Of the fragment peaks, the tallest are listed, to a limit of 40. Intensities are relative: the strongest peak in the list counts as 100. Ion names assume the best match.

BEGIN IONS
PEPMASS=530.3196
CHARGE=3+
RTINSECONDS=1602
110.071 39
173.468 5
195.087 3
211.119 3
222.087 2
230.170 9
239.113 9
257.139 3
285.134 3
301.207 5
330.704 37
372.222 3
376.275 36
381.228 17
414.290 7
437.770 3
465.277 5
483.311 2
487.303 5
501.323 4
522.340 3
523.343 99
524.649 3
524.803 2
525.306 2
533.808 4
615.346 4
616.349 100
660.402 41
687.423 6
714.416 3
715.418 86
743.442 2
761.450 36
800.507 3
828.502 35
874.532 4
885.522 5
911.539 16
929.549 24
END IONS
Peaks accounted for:
376.275,y1 +K[TMT6plex]
523.343,y2 +F
660.402,y3 +H
330.704,y3^2
761.450,y4 +T
381.228,y4^2
874.532,y5 +I
437.770,y5^2
487.303,y6^2 +V
301.207,b1 +[TMT6plex]-A
414.290,b2 +I
501.323,b3 +S
616.349,b4 +D
715.418,b5 +V
828.502,b6 +I
929.549,b7 +T
533.808,b8^2 +H
743.442,y4-18
372.222,y4-18^2
483.311,b3-18
911.539,b7-18
524.803,b8-18^2
687.423,a5
800.507,a6
524.649,parent-17^3
211.119,int. TH-28
239.113,int. TH
257.139,int. HF-28
285.134,int. HF
110.071,immonium H
230.170,whole tag
525.306,b8-18^2 isotope
Proposed peptide: [TMT6plex]-AISDVITHFK[TMT6plex]
Est. probability: 99%
Alternatives: none in contention
PTMs: a TMT 6/10/11-plex tag on the N-terminus and a TMT 6/10/11-plex tag on K10
Elemental formula: C68[13C]8H123N15[15N]2O19
Error: -1.3 ppm
Explained intensity: 96%
Cleavages seen: 9 of 9
From protein: Alanine--tRNA ligase (ALA1, G0SF58)
Residues whose order the peaks leave open: none

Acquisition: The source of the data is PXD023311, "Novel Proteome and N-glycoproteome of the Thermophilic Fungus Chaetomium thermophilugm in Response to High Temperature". The sample material stems from Thermochaetoides thermophila. Digestion protease: trypsin. Fragmentation: HCD; instrument: Q Exactive Plus.